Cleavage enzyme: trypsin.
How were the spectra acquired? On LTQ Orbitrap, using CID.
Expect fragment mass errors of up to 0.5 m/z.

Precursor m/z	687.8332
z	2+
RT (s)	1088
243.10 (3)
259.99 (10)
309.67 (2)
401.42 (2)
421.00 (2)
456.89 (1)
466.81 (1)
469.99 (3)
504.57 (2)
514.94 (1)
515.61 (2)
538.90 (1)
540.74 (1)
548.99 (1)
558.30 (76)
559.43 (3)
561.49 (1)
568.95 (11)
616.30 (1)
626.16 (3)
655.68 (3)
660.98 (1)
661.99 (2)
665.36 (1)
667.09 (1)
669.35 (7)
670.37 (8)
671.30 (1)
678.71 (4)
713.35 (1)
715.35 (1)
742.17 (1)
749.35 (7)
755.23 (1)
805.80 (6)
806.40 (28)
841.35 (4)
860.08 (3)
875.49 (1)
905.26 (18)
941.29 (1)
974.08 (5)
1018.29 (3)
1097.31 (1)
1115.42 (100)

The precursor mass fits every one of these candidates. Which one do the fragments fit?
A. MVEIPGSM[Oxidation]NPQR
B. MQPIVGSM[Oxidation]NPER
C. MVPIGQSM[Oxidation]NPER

Candidate B: MQPIVGSM[Oxidation]NPER. b and y ions matched: 2 for A, 16 for B and 8 for C.

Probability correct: 0.99
Annotation: b2-NH3 = 243.10 | b2 = 259.99 | b4 = 469.99 | y10²⁺ = 558.30 | b5 = 568.95 | b6 = 626.16 | y5 = 661.99 | precursor-H2O²⁺ = 678.71 | y6 = 749.35 | y7 = 806.40 | b8 = 860.08 | y8 = 905.26 | b9 = 974.08 | y9 = 1018.29 | y10 = 1115.42